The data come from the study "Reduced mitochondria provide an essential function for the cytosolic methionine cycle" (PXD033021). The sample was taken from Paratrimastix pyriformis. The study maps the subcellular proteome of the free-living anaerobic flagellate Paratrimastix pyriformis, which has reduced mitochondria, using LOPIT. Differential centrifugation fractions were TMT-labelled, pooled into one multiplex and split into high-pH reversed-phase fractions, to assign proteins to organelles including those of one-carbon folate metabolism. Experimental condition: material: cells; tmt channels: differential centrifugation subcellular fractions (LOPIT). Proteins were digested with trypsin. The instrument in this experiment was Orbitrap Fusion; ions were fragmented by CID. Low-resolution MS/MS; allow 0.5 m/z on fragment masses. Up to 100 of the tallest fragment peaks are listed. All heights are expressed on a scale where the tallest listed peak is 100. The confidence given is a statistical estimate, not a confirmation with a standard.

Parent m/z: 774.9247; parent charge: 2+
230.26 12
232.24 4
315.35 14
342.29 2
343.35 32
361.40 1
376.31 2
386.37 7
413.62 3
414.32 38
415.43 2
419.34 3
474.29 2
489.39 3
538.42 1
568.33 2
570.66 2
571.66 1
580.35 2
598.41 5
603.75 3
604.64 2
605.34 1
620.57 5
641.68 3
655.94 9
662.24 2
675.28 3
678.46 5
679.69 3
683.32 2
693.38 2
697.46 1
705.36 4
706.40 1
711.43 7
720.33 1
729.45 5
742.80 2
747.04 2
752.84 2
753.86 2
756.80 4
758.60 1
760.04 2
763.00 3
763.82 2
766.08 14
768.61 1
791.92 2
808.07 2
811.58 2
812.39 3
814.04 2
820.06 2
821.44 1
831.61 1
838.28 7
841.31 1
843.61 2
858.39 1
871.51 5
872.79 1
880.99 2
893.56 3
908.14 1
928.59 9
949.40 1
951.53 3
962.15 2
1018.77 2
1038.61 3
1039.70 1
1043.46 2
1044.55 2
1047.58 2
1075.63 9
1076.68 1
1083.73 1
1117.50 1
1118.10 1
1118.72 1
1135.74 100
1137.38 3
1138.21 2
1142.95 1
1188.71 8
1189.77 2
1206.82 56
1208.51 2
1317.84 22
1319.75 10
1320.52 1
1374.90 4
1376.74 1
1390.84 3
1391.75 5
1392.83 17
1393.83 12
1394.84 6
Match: [+229.1629]-LAPSLC[+57.0215]GFLEGR, probability 99%
Modifications: a TMT 6/10/11-plex tag on the N-terminus and carbamidomethylation on C6 | Chemical formula: C66[13C]4H114N17[15N]O19S | Calculated mass: 1547.8333 Da | Precursor error: +1.0 ppm | Explained intensity: 61% | Backbone bonds with an ion: 10 of 11 | Source protein: dCTP deaminase (PAPYR_8186, A0ABQ8UFS3) | Observed mass: 1547.835 Da
Identified fragments: y2+ 232.24 | y4+ 474.29 | y6+ 678.46 | y8+ 951.53 | y9+ 1038.61 | y10+ 1135.74 | y11+ 1206.82 | y11++ 603.75 | b1+ 343.35 | b2+ 414.32 | b4+ 598.41 | b5+ 711.43 | b6+ 871.51 | b7+ 928.59 | b8+ 1075.63 | b10+ 1317.84 | b11+ 1374.90 | a1+ 315.35 | a2+ 386.37 | precursor-H2O++ 766.08 | b2+ isotope 415.43 | y9+ isotope 1039.70 | b8+ isotope 1076.68